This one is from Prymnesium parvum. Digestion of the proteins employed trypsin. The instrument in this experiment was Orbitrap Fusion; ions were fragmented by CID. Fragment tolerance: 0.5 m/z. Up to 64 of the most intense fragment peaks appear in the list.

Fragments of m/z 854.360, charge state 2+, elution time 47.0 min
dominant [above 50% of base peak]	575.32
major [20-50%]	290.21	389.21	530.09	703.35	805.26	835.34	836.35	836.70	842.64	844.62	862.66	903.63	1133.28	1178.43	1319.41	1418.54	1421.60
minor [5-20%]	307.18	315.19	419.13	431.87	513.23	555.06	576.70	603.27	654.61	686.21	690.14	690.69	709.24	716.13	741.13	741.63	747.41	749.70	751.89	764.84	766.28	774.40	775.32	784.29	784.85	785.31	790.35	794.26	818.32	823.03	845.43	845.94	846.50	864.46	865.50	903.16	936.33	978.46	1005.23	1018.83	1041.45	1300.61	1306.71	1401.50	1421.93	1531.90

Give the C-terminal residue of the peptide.
Arginine, symbol R.

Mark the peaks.
290.21	y2
389.21	y3
575.32	y5
703.35	y6
903.63	y8
1178.43	y10
1306.71	y11
1421.60	y12
775.32	y13++
530.09	b5
690.14	b6
805.26	b7
1005.23	b9
1133.28	b10
1319.41	b12
1418.54	b13
686.21	y6-NH3
513.23	b5-NH3
1401.50	b13-NH3

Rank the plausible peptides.
SAQDQC[Carbamidomethyl]DSLQGEVDR (almost certain, 99%)

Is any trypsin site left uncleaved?
None were missed.

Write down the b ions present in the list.
b5, b6, b7, b9, b10, b12 and b13.

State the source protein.
C2 NT-type domain-containing protein (AB1Y20_021771, A0AB34JME7), residues 426 to 440.